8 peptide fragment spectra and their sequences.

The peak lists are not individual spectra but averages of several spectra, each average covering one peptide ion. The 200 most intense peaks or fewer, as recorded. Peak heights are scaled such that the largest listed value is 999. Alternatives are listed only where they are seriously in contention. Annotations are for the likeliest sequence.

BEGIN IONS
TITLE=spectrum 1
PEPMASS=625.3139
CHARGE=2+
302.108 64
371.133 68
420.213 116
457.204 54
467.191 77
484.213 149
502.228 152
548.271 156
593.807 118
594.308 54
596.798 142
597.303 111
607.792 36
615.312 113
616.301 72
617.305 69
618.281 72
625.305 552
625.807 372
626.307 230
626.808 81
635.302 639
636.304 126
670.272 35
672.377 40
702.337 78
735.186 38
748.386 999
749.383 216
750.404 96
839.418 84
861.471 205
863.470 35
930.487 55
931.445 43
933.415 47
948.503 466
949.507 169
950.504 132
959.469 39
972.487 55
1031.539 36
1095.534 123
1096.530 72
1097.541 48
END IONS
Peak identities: b4-18 371.133; y4 420.213; b5-18 484.213; b5 502.228; y5 548.271; y11(2+) 596.798; y11(2+) isotope 597.303; b6 615.312; p-18(2+) 616.301; y6-17 618.281; p(2+) 625.305; p(2+) isotope 625.807; p(2+) 2nd isotope 626.307; p(2+) 3rd isotope 626.808; y6 635.302; y6 isotope 636.304; b7 702.337; y7 748.386; y7 isotope 749.383; y8 861.471; y9-18 930.487; b9 931.445; y9 948.503; y9 isotope 949.507; y9 2nd isotope 950.504; y10-64 1031.539; y10 1095.534; y10 isotope 1096.530; y10 2nd isotope 1097.541
Sequence: GPM(+15.99)SLLSQTGSR
Confidence: very strong
Bond coverage: 9 of 11; Order not shown by the fragments: G10-R12

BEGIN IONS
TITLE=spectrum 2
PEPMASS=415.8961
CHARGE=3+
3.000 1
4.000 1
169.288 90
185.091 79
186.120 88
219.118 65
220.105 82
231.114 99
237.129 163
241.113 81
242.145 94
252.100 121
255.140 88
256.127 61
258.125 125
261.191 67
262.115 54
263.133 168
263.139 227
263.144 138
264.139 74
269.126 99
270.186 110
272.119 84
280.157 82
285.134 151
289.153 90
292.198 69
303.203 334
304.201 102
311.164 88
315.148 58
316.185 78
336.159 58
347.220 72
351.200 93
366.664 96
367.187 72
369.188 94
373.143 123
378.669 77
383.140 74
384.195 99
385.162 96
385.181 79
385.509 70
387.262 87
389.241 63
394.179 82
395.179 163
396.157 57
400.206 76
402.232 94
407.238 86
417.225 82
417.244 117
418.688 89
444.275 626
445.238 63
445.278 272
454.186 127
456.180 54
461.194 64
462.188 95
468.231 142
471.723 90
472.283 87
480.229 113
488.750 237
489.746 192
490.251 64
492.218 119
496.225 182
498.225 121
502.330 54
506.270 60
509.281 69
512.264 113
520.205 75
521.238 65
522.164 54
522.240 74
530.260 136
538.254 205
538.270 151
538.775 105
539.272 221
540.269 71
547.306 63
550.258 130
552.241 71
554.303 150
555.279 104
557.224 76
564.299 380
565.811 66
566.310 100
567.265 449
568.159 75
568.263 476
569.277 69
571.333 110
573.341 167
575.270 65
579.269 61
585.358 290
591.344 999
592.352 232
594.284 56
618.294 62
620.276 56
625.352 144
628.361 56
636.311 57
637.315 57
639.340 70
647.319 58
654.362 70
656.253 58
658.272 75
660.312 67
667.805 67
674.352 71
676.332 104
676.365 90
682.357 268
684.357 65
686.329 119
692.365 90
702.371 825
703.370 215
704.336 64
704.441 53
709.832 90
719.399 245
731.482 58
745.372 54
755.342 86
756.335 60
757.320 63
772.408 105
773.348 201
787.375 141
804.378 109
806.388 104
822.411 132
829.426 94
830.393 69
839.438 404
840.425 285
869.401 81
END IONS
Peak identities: y2-18 186.120; b3 270.186; y3 303.203; y3 isotope 304.201; y4-17 400.206; b4 407.238; y8-17(2+) 480.229; y8(2+) 488.750; y9(2+) 538.270; y9(2+) isotope 538.775; b5 554.303; y5 564.299; a6 654.362; b6 682.357; y6 692.365; y7-17 822.411; b7 829.426; y7 839.438
Sequence: GLVHFQFNVGK
Confidence: very strong
Bond coverage: 7 of 10; Order not shown by the fragments: G1-L2, V9-K11

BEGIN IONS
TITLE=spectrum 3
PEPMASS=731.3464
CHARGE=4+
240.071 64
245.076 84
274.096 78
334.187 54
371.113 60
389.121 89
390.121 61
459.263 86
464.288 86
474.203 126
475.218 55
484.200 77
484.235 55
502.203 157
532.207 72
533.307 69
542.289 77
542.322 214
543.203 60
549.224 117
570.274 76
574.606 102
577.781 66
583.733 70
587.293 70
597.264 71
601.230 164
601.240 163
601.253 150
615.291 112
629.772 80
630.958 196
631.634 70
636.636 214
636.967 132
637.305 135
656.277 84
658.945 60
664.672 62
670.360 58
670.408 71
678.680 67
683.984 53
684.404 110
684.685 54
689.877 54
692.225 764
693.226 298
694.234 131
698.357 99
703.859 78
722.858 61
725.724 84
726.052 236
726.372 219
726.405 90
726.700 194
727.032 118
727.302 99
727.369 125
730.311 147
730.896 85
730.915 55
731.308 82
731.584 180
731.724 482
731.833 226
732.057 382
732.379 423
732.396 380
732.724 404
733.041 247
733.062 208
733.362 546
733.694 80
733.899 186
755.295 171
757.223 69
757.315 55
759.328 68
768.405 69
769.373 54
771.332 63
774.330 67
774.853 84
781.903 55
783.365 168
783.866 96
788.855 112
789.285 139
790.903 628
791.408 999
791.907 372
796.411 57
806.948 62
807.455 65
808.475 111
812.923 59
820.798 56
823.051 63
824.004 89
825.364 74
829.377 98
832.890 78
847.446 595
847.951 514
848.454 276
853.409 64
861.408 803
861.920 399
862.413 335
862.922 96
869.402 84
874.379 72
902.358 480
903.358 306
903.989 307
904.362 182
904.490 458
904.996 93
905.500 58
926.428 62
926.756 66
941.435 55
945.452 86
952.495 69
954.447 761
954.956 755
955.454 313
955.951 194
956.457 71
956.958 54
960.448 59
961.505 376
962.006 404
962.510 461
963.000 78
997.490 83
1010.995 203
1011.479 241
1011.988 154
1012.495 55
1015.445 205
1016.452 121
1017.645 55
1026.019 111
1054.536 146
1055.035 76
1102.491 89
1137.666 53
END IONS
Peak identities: b5 532.207; y4 533.307; y8(2+) 542.289; y14(3+) 574.606; y15(3+) 636.636; y15(3+) isotope 636.967; y15(3+) 2nd isotope 637.305; y5 670.360; b6 692.225; b6 isotope 693.226; b6 2nd isotope 694.234; y12-17(2+) 774.853; y12(2+) 783.365; y12(2+) isotope 783.866; b7 789.285; y13(2+) 832.890; y14(2+) 861.408; y14(2+) isotope 861.920; y14(2+) 2nd isotope 862.413; y14(2+) 3rd isotope 862.922; y21(3+) 874.379; b8 902.358; b8 isotope 903.358; b8 2nd isotope 904.362; y15(2+) 954.447; y15(2+) isotope 954.956; y15(2+) 2nd isotope 955.454; y15(2+) 3rd isotope 955.951; y16(2+) 1010.995; b9 1015.445; b9 isotope 1016.452
Sequence: FPGDDC(+57.02)PLIWGVC(+57.02)NHAYHLHC(+57.02)ILK
Confidence: very strong
Bond coverage: 12 of 23; Order not shown by the fragments: F1-G3, C13-A16, Y17-L19, C21-K24

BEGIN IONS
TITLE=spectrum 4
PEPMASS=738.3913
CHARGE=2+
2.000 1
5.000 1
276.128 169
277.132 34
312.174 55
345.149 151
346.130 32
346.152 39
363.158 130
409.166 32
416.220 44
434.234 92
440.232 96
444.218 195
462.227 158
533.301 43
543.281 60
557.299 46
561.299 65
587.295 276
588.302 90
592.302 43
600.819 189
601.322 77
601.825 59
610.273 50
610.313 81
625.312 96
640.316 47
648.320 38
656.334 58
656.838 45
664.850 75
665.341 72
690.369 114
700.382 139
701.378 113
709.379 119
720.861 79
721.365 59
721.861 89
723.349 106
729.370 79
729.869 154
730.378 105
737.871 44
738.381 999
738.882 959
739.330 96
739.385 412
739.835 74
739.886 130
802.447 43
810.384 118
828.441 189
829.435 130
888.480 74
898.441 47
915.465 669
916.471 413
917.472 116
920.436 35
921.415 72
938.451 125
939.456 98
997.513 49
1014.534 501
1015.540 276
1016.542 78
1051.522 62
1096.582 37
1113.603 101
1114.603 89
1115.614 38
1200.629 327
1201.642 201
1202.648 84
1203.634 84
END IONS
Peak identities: b2 276.128; b2 isotope 277.132; y2 312.174; b3-18 345.149; b3-17 346.130; b3-18 isotope 346.152; b3 363.158; a4 434.234; y3 440.232; b4-18 444.218; b4 462.227; a5 533.301; b5-18 543.281; y9(2+) 557.299; b5 561.299; y4 587.295; y4 isotope 588.302; y10-17(2+) 592.302; y10(2+) 600.819; y10(2+) isotope 601.322; y10(2+) 2nd isotope 601.825; b6 648.320; y11-17(2+) 656.334; y11-17(2+) isotope 656.838; y11(2+) 664.850; y11(2+) isotope 665.341; y5 700.382; y5 isotope 701.378; p-18(2+) 729.370; p-17(2+) 729.869; p-17(2+) isotope 730.378; p(2+) 738.381; p(2+) isotope 738.882; p(2+) 2nd isotope 739.385; p(2+) 3rd isotope 739.886; y6 828.441; y6 isotope 829.435; y7-17 898.441; y7 915.465; y7 isotope 916.471; y7 2nd isotope 917.472; y8-17 997.513; y8 1014.534; y8 isotope 1015.540; y8 2nd isotope 1016.542; y9-17 1096.582; y9 1113.603; y9 isotope 1114.603; y9 2nd isotope 1115.614; y10 1200.629; y10 isotope 1201.642; y10 2nd isotope 1202.648; y10 3rd isotope 1203.634
Sequence: FQSVVSQLFQHR
Confidence: very strong
Bond coverage: 10 of 11; Order not shown by the fragments: H11-R12

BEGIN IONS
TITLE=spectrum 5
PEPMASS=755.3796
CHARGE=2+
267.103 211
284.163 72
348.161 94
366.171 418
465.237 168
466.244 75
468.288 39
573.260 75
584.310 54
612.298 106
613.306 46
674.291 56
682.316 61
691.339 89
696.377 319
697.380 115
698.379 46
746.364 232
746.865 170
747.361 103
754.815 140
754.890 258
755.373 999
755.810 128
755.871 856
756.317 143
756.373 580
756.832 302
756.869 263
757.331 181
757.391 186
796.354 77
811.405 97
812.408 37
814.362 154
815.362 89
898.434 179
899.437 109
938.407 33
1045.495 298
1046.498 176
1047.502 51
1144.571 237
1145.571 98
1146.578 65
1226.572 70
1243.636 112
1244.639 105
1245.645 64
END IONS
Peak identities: b2 267.103; y2 284.163; b3-18 348.161; b3 366.171; b4 465.237; b4 isotope 466.244; y4 468.288; a5 584.310; b5 612.298; b5 isotope 613.306; b12(2+) 682.316; y6 696.377; y6 isotope 697.380; y6 2nd isotope 698.379; p-18(2+) 746.364; p-18(2+) isotope 746.865; p-18(2+) 2nd isotope 747.361; p(2+) 755.373; p(2+) isotope 755.871; p(2+) 2nd isotope 756.373; p(2+) 3rd isotope 756.869; b7-18 796.354; y7 811.405; y7 isotope 812.408; b7 814.362; b7 isotope 815.362; y8 898.434; y8 isotope 899.437; y9 1045.495; y9 isotope 1046.498; y9 2nd isotope 1047.502; y10 1144.571; y10 isotope 1145.571; y10 2nd isotope 1146.578; b11 1226.572; y11 1243.636; y11 isotope 1244.639; y11 2nd isotope 1245.645
Sequence: EHVVFSDPMALHK
Confidence: very strong
Bond coverage: 9 of 12; Order not shown by the fragments: E1-H2, P8-M9, A10-L11

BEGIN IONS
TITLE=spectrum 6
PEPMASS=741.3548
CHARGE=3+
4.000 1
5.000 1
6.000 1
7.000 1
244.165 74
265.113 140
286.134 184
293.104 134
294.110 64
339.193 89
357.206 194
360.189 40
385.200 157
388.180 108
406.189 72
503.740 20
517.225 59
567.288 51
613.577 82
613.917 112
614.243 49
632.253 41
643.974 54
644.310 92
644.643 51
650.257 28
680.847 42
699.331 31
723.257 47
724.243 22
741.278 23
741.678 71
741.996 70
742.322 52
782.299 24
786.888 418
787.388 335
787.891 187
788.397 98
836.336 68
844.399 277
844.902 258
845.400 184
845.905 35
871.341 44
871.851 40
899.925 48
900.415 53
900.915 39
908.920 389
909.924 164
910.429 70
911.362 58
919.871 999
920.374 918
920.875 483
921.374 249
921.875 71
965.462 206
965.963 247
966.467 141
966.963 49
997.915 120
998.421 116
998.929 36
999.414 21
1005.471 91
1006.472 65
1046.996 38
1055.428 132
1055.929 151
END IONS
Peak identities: y2 244.165; a2 265.113; b2 293.104; b2 isotope 294.110; b3-18 388.180; b3 406.189; b4-18 517.225; y10(2+) 567.288; b5-18 632.253; y17(3+) 643.974; y17(3+) isotope 644.310; y17(3+) 2nd isotope 644.643; b5 650.257; y12(2+) 680.847; y14(2+) 786.888; y14(2+) isotope 787.388; y14(2+) 2nd isotope 787.891; y14(2+) 3rd isotope 788.397; y15(2+) 844.399; y15(2+) isotope 844.902; y15(2+) 2nd isotope 845.400; y15(2+) 3rd isotope 845.905; y16-18(2+) 899.925; y16-17(2+) 900.415; y16-17(2+) isotope 900.915; y16(2+) 908.920; y17(2+) 965.462; y17(2+) isotope 965.963; y17(2+) 2nd isotope 966.467; y17(2+) 3rd isotope 966.963; y9 1005.471; y9 isotope 1006.472; y18(2+) 1046.996
Sequence: EYIEDPDQVKPEGYDSIPK
Confidence: very strong
Bond coverage: 9 of 18; Order not shown by the fragments: P6-D7, Q8-V9, P11-I17, P18-K19

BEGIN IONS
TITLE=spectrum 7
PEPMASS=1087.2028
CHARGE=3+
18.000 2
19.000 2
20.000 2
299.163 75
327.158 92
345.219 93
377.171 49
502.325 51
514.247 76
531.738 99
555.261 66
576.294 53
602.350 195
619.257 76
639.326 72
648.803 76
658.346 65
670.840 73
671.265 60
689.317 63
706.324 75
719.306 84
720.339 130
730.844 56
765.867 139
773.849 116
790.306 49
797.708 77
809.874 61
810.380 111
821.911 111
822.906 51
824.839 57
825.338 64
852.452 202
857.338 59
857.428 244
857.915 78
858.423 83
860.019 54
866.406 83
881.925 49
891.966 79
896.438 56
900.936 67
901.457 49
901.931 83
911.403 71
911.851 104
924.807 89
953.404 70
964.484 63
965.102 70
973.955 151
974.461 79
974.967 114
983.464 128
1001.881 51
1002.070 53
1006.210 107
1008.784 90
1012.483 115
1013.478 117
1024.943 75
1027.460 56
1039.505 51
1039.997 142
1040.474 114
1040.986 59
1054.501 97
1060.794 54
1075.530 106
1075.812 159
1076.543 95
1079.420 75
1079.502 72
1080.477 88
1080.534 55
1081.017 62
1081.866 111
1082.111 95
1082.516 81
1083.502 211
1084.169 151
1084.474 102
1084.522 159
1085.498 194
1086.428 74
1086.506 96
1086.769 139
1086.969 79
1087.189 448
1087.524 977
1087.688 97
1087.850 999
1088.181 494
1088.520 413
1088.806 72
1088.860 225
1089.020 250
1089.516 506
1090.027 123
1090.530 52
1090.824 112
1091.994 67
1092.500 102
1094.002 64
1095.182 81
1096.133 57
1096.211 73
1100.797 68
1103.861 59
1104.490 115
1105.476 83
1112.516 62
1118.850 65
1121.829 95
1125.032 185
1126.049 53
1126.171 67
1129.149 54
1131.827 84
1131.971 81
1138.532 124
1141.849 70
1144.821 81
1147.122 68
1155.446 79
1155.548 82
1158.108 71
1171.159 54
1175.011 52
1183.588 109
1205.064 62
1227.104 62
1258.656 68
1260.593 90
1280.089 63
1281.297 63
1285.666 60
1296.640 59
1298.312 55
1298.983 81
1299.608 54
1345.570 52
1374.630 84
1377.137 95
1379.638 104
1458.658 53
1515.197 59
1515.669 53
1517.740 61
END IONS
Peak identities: y3 345.219; int YNV 377.171; b5 576.294; y5 602.350; y11(2+) 648.803; b7 720.339; y13(2+) 773.849; b16(2+) 821.911; y7 852.452; b17(2+) 857.428; b18-18(2+) 891.966; b18(2+) 900.936; y16(2+) 901.457; b19-17(2+) 973.955; b19-17(2+) isotope 974.461; b19-17(2+) 2nd isotope 974.967; y8 1012.483; y8 isotope 1013.478; b20(2+) 1039.505; b21-17(2+) 1080.534; y9 1083.502; y20-18(2+) 1084.522; p(3+) 1087.189; p(3+) isotope 1087.524; p(3+) 2nd isotope 1087.850; p(3+) 3rd isotope 1088.181; b12 1258.656; y11 1296.640; b14 1458.658
Sequence: FESVLGSKPEPSEAAIASYNVAC(+57.02)SYSK(+42.01)LGR
Confidence: strong
Bond coverage: 14 of 29; Order not shown by the fragments: F1-L5, G6-S7, K8-S12, E13-A14, A15-I16, S24-Y25, S26-K27, L28-R30

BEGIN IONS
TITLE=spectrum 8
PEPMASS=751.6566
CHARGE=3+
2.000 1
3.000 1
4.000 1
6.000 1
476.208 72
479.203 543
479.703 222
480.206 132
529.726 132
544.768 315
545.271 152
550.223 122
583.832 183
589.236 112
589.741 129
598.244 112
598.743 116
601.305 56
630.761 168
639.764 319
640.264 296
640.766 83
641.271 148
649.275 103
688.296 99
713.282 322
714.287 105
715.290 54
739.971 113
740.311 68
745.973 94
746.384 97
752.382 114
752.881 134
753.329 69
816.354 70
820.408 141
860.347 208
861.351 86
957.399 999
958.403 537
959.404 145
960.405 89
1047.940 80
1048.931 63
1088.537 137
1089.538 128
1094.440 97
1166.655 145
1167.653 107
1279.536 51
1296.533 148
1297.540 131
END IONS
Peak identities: y7(2+) 479.203; y7(2+) isotope 479.703; y7(2+) 2nd isotope 480.206; y8(2+) 529.726; y4 550.223; b11-18(2+) 589.236; b11-18(2+) isotope 589.741; b11(2+) 598.244; b11(2+) isotope 598.743; b12-18(2+) 639.764; b12-18(2+) isotope 640.264; b12-18(2+) 2nd isotope 640.766; b7 688.296; y5 713.282; y5 isotope 714.287; y5 2nd isotope 715.290; p-17(3+) 745.973; b8 816.354; y6 860.347; y6 isotope 861.351; y7 957.399; y7 isotope 958.403; y7 2nd isotope 959.404; y7 3rd isotope 960.405; y17(2+) 1047.940; b10 1094.440; b12 1296.533; b12 isotope 1297.540
Sequence: GTSFASHQYDTTPFYEDMR
Confidence: very strong
Bond coverage: 9 of 18; Order not shown by the fragments: G1-T2, S3-H7, Y9-D10, E16-R19

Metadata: The sample originates from Zea mays. Peptide fragmentation: CID.